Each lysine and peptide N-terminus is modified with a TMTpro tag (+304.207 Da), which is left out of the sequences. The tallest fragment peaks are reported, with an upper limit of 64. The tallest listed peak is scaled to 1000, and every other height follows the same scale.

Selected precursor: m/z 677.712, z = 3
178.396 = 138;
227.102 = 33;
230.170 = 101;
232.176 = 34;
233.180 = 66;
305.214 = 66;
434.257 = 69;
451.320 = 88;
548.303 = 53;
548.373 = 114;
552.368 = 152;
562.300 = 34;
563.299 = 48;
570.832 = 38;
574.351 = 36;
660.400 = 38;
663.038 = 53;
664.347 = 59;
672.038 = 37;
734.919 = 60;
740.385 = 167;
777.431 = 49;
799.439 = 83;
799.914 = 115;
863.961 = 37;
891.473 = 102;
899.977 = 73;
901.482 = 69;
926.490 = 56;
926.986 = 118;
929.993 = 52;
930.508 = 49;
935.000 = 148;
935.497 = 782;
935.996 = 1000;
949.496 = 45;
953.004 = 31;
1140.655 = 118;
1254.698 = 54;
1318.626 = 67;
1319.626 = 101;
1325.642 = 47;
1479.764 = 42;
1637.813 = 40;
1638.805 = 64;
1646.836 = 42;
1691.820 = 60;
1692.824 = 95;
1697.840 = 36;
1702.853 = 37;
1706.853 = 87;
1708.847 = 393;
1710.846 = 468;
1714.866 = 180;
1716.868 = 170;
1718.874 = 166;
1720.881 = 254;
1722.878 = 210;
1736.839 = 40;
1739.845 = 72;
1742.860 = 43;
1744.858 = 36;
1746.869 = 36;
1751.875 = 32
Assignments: {"y1": 451.320, "y2": 552.368, "y7": 1140.655, "y7(2+)": 570.832, "y8": 1254.698, "y10(2+)": 734.919, "y11(2+)": 799.439, "b1": 434.257, "b2": 563.299, "b3": 664.347, "b4": 777.431, "b5": 891.473, "b10": 1479.764, "prec-NH3(3+)": 672.038, "whole tag": 305.214}
Proposed peptide: EETLNPIIQDTK + a sodium ion in place of a proton (+21.982 Da) (site open) [low, 40%] or another sequence or form [low, 60%]
Measured neutral mass: 2030.114 Da

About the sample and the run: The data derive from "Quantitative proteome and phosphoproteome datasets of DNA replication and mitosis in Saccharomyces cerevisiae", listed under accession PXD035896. organism=Saccharomyces cerevisiae. Conditions of this sample: strain: W303; material: cells; genotype: wild type; medium: YEPD (yeast extract, peptone, glucose); method: TMT isobaric labelling. Digestion enzyme: trypsin. The data were collected using HCD fragmentation.